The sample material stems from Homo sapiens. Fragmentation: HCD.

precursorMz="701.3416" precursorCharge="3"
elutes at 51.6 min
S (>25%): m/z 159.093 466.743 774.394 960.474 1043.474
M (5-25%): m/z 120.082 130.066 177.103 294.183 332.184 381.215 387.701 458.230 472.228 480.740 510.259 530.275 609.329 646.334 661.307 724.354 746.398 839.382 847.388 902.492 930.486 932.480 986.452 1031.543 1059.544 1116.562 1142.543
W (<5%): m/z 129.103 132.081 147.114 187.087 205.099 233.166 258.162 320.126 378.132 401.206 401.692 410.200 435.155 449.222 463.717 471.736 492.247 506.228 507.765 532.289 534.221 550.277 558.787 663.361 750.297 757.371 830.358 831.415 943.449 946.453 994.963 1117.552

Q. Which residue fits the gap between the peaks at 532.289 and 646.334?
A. The distance between the peaks is 114.045, which fits the residue mass of asparagine (N), 114.043.

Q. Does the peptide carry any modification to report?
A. No, none to report.

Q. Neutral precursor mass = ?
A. The calculation (m/z − 1.00728) × 3 returns 2101.003 Da.

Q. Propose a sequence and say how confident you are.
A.
1) IFRDNQWVGFDDVESFK	99%

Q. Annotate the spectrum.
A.
1043.474	y9
774.394	b6
159.093	Imm-W
960.474	b7
839.382	y7
1142.543	y10
932.480	a7
381.215	y3
120.082	Imm-F
724.354	y6
510.259	y4
986.452	y8
609.329	y5
746.398	a6
480.740	b7^2+
472.228	b7-17^2+
646.334	b5
177.103	internal GF-28
1116.562	b9
1031.543	a8
1059.544	b8
387.701	b6^2+
530.275	b8^2+
294.183	y2
435.155	internal GFDD
492.247	y4-18
205.099	internal GF
147.114	y1
378.132	internal FDD
757.371	b6-17
994.963	y16^2+
532.289	b4
233.166	a2
943.449	b7-17
558.787	b9^2+
550.277	b9-17^2+
320.126	internal GFD
129.103	y1-18
471.736	b7-18^2+

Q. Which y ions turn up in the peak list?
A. y1, y2, y3, y4, y5, y6, y7, y8, y9, y10 and y16.